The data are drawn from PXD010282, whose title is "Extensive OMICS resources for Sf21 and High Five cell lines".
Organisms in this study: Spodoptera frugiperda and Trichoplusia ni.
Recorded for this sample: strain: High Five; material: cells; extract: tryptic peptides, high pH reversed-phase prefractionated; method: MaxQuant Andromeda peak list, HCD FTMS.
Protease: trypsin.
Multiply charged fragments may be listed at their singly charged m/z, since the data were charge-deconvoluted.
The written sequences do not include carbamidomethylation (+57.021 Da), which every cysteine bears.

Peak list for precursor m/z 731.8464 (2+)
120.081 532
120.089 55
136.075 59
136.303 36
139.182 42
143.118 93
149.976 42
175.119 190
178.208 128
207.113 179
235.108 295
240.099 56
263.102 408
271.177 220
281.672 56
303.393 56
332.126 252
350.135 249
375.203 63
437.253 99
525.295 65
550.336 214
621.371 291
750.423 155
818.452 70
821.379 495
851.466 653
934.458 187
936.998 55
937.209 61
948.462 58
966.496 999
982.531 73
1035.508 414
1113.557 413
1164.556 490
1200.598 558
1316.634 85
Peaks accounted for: F immonium 120.08; Y immonium 136.08; y_1 175.12; a_2 235.11; b_2 263.10; b_3-H2O 332.13; b_3 350.14; y_3 437.25; y_4 550.34; y_5 621.37; y_6 750.42; y_7 851.47; y_8 966.50; y_9 1113.56; y_10 1200.60
Suggested sequence: FDSFDTEAIYVR
Confidence: very high
Competing matches: none
Modifications: none
Precursor mass error: +0.4 ppm
Bonds covered: 9 of 11
Order not shown by the fragments: F1-D2, Y10-V11